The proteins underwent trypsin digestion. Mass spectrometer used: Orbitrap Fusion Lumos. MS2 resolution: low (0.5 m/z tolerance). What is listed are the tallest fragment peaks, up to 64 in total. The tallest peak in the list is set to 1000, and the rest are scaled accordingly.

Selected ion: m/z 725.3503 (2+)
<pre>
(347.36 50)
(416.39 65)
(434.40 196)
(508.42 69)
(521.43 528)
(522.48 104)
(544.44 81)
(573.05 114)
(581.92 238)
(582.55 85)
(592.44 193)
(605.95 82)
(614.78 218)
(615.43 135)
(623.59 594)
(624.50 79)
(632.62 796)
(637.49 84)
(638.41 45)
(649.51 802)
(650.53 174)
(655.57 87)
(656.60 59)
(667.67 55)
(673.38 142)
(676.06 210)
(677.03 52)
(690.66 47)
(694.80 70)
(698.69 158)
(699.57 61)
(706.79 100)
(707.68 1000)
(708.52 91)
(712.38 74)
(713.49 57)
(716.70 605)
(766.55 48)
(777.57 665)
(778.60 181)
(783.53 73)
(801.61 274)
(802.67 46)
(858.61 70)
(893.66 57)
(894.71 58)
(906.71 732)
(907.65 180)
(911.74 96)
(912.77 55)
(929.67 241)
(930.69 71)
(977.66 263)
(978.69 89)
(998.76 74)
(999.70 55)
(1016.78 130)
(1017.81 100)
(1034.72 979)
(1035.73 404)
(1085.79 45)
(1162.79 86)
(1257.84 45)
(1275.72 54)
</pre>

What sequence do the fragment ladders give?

The precursor is at m/z 725.3503, its charge is 2+, and its neutral mass is 1448.686 Da.

In the y series, reading runs from the C-terminus and begins at water plus a proton (19.018):
y 347.36: +328.34 = a gap, left open
y 434.40: +87.04 = S
y 521.43: +87.03 = S
y 592.44: +71.01 = A
y 649.51: +57.07 = G
y 777.57: +128.06 = K/Q
y 906.71: +129.14 = E
y 977.66: +70.95 = A
y 1034.72: +57.06 = G
y 1162.79: +128.07 = K/Q
From the final y ion to the full peptide (MH+): 286.90 = a gap, perhaps M + R, or T + W

Take a proton (1.007) as the start and read the b series from the N-terminus:
b 544.44: +543.43 = a gap, left open
b 673.38: +128.94 = E
b 801.61: +128.23 = K/Q
b 858.61: +57.00 = G
b 929.67: +71.06 = A
b 1275.72: +346.05 = a gap, left open
Last b ion to MH+ minus water: 155.96 = R

From b 1275.72, y 347.36 and the neutral mass: 172.38 = a gap, perhaps A + T, or D + G

That gives {286.90}(K/Q)GAE(K/Q)GASS{172.38}R; these steps do not settle the rest.

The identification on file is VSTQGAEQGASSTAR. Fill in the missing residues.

286.90 = VST (calculated 287.148)
172.38 = TA (calculated 172.085)
Calculated mass 1448.686 Da; observed 1448.686 Da.

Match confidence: 99%
Ions assigned:
y3	347.36
y4	434.40
y5	521.43
y6	592.44
y7	649.51
y8	777.57
y9	906.71
y10	977.66
y11	1034.72
y12	1162.79
y12²⁺	581.92
y13²⁺	632.62
y14²⁺	676.06
b6	544.44
b7	673.38
b8	801.61
b9	858.61
b10	929.67
b14	1275.72
y12-H2O²⁺	573.05
y13-H2O²⁺	623.59
b7-H2O	655.57
b8-H2O	783.53
b11-H2O	998.76
b12-H2O	1085.79
b14-H2O	1257.84
precursor-H2O²⁺	716.70
y5 isotope	522.48
y7 isotope	650.53
y8 isotope	778.60
b8 isotope	802.67
y9 isotope	907.65
b10 isotope	930.69
y10 isotope	978.69
y11 isotope	1035.73